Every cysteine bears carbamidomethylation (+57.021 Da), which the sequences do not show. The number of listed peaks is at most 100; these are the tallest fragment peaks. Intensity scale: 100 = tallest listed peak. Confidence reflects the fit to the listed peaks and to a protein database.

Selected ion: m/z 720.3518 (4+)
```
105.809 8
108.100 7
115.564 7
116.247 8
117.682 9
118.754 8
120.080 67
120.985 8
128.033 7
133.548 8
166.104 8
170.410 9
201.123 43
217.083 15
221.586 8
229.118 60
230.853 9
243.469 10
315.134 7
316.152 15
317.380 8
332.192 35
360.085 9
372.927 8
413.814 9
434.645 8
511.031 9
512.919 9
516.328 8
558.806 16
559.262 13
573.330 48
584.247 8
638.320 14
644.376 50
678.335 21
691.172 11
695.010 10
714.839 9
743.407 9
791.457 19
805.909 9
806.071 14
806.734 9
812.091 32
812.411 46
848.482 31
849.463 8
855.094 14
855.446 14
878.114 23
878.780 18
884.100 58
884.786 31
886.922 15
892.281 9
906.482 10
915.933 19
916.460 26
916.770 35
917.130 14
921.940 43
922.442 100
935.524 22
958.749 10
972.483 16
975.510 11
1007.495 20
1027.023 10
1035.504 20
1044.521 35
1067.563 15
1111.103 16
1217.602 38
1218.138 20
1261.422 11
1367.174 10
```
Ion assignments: imm. F at 120.080; a_2 at 201.123; internal SE at 217.083; b_2 at 229.118; b_3 at 316.152; y_3 at 332.192; y_6 at 573.330; y_7 at 644.376; y_17++ at 812.411; y_27+++ at 855.094; y_28+++ at 884.100; y_19++ at 906.482; b_19++ at 921.940; y_29+++ at 922.442; y_26++ at 1217.602
Suggested sequence: IDSEGGVSANHTSRATSTATSGFAGAIGQK (prob. 90%)
Backbone bonds with an ion: 10 of 29; Source protein: Peroxisomal multifunctional enzyme type 2 (HSD17B4, P51659); Protein positions: 302-331; Taxon: Homo sapiens; Measured neutral mass: 2877.378 Da; Residues the ladder does not order: G5-H11, T12-S13, R14-A19, T20-F23, G25-I27, G28-K30

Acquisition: Sample organism: Homo sapiens. Enzyme: trypsin. Fragmentation was carried out by HCD.